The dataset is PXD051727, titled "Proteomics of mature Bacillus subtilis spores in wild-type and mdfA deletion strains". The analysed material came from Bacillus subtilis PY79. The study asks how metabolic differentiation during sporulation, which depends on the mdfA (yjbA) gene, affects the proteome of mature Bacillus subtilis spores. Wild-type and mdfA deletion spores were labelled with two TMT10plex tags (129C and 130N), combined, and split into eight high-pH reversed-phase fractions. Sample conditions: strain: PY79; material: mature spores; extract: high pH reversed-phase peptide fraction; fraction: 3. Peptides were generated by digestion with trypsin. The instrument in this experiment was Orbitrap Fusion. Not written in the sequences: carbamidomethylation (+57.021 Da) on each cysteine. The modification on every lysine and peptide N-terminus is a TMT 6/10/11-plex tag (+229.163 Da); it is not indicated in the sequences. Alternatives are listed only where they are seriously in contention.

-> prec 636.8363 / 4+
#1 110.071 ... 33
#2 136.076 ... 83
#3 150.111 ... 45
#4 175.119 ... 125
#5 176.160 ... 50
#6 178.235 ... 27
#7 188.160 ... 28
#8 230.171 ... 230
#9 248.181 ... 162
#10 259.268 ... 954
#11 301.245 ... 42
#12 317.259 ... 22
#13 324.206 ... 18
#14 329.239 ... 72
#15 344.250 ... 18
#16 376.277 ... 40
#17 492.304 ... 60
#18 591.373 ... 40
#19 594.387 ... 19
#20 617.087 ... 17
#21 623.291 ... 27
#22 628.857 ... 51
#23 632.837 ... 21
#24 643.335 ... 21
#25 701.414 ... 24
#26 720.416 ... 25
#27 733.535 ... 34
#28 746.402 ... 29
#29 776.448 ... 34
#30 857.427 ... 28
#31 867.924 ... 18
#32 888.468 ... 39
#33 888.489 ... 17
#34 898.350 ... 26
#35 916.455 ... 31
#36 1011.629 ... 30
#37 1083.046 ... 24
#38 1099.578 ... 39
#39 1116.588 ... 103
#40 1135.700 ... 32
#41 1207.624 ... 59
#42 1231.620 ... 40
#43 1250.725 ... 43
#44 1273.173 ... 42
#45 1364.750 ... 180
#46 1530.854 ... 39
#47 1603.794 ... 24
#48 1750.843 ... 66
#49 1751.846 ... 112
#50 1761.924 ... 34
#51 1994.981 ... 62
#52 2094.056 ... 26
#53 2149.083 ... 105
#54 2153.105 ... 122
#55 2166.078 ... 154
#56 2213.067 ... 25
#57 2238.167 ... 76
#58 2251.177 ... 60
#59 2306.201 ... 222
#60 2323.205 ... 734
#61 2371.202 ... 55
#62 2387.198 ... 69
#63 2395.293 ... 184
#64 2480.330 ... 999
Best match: VYVEGKDDQM(ox)EEKDR, 99%
PTMs: oxidation on M10
Formula: C100[13C]12H181N24[15N]3O37S
Matched intensity: 20%
Bond coverage: 8 of 14
Species: Bacillus subtilis
Neutral mass: 2543.316 Da
Residues whose order the peaks leave open: G5-D8, Q9-E11, K13-D14
Annotation: {"230.171": "tag ion", "1364.750": "b8", "175.119": "y1", "1751.846": "b11-NH3", "1116.588": "y7-CH4SO", "136.076": "Y immonium", "2238.167": "b13-NH3", "329.239": "b1", "492.304": "b2", "301.245": "a1", "591.373": "b3", "1231.620": "y8-CH4SO", "888.468": "y5-NH3", "776.448": "y4", "720.416": "b4", "324.206": "y3++"}